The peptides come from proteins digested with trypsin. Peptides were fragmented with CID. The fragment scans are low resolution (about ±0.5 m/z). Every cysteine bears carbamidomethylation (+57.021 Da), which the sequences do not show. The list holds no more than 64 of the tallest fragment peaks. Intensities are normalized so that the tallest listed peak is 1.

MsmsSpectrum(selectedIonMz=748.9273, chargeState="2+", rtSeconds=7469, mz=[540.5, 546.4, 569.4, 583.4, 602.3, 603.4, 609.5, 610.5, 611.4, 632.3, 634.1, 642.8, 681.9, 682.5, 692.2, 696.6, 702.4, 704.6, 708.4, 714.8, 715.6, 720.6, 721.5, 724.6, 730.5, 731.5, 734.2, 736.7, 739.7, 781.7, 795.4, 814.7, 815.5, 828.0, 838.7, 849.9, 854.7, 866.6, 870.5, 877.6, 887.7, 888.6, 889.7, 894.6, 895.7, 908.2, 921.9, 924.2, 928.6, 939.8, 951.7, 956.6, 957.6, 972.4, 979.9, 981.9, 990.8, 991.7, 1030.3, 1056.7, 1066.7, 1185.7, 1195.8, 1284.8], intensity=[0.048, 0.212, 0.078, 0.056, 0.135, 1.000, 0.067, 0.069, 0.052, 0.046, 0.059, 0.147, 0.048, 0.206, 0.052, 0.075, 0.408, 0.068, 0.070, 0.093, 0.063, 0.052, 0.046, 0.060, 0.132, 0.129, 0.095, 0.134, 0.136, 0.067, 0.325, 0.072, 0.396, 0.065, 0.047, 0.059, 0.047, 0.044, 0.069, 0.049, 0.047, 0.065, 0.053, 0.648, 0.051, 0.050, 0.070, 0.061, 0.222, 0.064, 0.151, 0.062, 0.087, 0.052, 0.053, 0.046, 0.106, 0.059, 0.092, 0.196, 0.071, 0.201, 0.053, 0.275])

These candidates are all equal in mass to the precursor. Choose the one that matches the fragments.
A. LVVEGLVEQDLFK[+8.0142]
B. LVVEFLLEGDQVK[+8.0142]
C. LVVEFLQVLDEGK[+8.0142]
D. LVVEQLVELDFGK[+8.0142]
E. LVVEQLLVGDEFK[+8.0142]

E, which is LVVEQLLVGDEFK[+8.0142]. The b and y ion matches total 7 for A, 6 for B, 7 for C, 10 for D and 17 for E.

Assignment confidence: 99%
Assigned peaks: 546.4 [y4]; 603.4 [y5 +G]; 702.4 [y6 +V]; 815.5 [y7 +L]; 928.6 [y8 +L]; 1056.7 [y9 +Q]; 1185.7 [y10 +E]; 1284.8 [y11 +V]; 569.4 [b5]; 682.5 [b6 +L]; 795.4 [b7 +L]; 894.6 [b8 +V]; 951.7 [b9 +G]; 1066.7 [b10 +D]; 1195.8 [b11 +E]; 877.6 [b8-NH3]; 895.7 [b8 iso1]